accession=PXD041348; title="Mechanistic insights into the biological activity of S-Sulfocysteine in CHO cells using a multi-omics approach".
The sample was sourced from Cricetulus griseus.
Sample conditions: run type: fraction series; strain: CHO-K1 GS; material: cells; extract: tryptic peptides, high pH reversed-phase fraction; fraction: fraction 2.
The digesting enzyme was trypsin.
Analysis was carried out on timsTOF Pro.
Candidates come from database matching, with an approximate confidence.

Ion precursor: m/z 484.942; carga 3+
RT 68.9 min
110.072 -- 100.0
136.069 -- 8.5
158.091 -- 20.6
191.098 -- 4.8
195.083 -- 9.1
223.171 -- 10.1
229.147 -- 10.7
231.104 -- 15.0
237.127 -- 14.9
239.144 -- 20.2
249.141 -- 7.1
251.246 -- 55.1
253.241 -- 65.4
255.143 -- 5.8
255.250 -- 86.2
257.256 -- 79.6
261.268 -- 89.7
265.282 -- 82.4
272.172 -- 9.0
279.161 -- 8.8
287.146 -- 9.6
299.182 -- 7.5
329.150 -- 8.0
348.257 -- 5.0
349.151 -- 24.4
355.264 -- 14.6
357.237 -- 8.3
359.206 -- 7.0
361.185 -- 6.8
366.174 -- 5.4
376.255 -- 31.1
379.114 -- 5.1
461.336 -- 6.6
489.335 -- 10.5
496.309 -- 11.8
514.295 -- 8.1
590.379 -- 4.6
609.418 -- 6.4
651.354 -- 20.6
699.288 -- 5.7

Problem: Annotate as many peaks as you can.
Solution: 110.072 immonium H, 158.091 y1-NH3, 249.141 y4-NH3(2+), 255.143 y2-NH3, 272.172 y2, 348.257 a1, 366.174 internal-DHL, 376.255 b1, 461.336 a2, 489.335 b2, 514.295 y4, 590.379 b3, 651.354 y5

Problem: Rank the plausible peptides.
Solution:
1. (+304.21)-AITPDHLEPR (near certain)

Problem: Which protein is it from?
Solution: Collagen alpha-1(VI) chain (Col6a1, A0A9J7F868), residues 198 to 207; number of other genes with the same peptide: 2.

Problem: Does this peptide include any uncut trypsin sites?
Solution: No, none.

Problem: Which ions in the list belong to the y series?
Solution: y2, y4 and y5.

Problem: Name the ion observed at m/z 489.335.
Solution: The peak at m/z 489.335 belongs to b2, i.e. the first 2 residues (AI), charge 1+.